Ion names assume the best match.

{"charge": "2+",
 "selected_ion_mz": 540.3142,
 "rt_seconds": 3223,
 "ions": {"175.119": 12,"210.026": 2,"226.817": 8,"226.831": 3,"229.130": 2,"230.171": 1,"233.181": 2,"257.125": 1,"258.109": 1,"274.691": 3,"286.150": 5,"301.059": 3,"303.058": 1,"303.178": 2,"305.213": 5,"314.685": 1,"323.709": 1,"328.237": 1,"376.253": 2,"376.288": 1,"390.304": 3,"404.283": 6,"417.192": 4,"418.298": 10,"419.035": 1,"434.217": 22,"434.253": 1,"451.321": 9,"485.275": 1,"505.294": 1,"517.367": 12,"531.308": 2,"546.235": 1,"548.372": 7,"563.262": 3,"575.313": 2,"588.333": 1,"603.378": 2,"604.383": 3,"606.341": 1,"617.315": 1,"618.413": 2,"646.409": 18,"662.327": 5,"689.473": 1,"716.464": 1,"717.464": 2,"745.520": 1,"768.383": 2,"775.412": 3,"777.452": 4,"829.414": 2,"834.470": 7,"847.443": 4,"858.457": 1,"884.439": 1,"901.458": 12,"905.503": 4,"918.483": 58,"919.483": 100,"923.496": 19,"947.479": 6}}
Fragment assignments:
ion	m/z
y1	175.119
y3	303.178
y4	434.217
y5	563.262
y6	662.327
b1	418.298
b2	517.367
b3	646.409
b4	777.452
b5	834.470
b6	905.503
y2-NH3	229.130
y3-NH3	286.150
y4-NH3	417.192
y5-NH3	546.235
a1	390.304
a3	618.413
prec-H2O(2+)	531.308
whole tag	305.213
Possible peptides:
1. [TMTpro]-LVEMGAR 0.99
Mods: a TMTpro tag on the N-terminus
Formula: C40[13C]7H83N11[15N]2O13S
Monoisotopic mass: 1078.6130 Da
Precursor error: +0.8 ppm
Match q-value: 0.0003
Residues whose order the peaks leave open: none

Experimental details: The protease here was trypsin. Acquired on Orbitrap Fusion Lumos.